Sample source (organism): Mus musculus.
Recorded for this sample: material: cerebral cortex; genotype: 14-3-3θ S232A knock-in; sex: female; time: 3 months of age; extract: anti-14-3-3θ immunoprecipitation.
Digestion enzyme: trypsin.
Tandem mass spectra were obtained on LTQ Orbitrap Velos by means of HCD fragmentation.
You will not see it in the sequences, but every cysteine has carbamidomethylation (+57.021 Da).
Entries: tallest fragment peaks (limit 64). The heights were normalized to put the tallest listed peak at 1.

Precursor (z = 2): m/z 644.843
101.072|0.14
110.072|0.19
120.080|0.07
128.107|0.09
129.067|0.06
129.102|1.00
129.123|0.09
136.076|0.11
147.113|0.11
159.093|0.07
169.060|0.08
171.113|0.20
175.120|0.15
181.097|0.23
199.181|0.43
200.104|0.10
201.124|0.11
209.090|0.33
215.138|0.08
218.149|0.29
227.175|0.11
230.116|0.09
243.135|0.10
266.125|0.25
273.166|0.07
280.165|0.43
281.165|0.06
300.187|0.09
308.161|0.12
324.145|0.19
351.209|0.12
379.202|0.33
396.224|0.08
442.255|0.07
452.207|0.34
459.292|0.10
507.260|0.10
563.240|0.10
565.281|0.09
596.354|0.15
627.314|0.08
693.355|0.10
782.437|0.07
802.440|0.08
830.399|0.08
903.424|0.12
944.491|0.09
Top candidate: [Gln->pyro-Glu]-QPVAQWHQLKA, probability 0.99
Modifications: cyclisation to pyroglutamate on the N-terminus
Matched intensity: 42%
Bonds covered: 7 of 10
Protein match: Synaptotagmin-7 (Syt7, Q9R0N7)
Protein positions: 393-403
Species: Mus musculus
Neutral mass: 1287.671 Da
Explained peaks:
101.072|0.14 (imm. Q)
110.072|0.19 (imm. H)
120.080|0.07 (?)
128.107|0.09 (?)
129.067|0.06 (?)
129.102|1.00 (?)
129.123|0.09 (?)
136.076|0.11 (?)
147.113|0.11 (?)
159.093|0.07 (imm. W)
169.060|0.08 (?)
171.113|0.20 (?)
175.120|0.15 (?)
181.097|0.23 (a2)
199.181|0.43 (?)
200.104|0.10 (?)
201.124|0.11 (y2-NH3)
209.090|0.33 (b2)
215.138|0.08 (?)
218.149|0.29 (y2)
227.175|0.11 (?)
230.116|0.09 (?)
243.135|0.10 (?)
266.125|0.25 (?)
273.166|0.07 (?)
280.165|0.43 (a3)
281.165|0.06 (?)
300.187|0.09 (?)
308.161|0.12 (b3)
324.145|0.19 (?)
351.209|0.12 (?)
379.202|0.33 (b4)
396.224|0.08 (int(PVAQ))
442.255|0.07 (?)
452.207|0.34 (int(QWH))
459.292|0.10 (y4)
507.260|0.10 (b5)
563.240|0.10 (?)
565.281|0.09 (?)
596.354|0.15 (y5)
627.314|0.08 (?)
693.355|0.10 (?)
782.437|0.07 (y6)
802.440|0.08 (?)
830.399|0.08 (b7)
903.424|0.12 (?)
944.491|0.09 (?)